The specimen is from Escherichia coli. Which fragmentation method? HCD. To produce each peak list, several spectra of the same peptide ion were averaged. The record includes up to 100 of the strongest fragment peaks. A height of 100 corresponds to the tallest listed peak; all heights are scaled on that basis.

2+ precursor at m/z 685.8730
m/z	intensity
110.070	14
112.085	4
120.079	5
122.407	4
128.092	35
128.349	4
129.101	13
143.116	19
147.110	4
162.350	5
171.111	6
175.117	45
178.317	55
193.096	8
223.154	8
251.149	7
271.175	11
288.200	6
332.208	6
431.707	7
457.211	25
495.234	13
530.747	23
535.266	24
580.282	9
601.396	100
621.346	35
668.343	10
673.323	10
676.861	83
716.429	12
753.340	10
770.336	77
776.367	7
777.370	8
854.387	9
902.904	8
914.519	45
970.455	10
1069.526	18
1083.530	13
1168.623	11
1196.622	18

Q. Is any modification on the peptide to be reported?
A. Yes. To be listed: deamidation on N7.

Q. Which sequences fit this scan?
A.
* EGNRPTN[Deamidated]SILLR | very high

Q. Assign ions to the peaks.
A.
  601.396 y5
  676.861 precursor-H2O^2
  770.336 b7
  175.117 y1
  914.519 y8
  621.346 y11^2
  457.211 b4
  1196.622 b11
  1083.530 b10
  716.429 y6
  271.175 y2-NH3
  1168.623 a11
  970.455 b9
  288.200 y2
  112.085 R-NH3 immonium

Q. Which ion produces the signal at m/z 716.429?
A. Ion: y6. m/z: 716.429. Corresponds to the last 6 residues (NSILLR), charge 1+.

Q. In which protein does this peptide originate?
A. Glucose-6-phosphate isomerase (pgi, P0A6T1), residues 464 to 475.

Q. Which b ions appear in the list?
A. b4, b7, b9, b10 and b11.

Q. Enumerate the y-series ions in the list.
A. y1, y2, y5, y6, y8 and y11.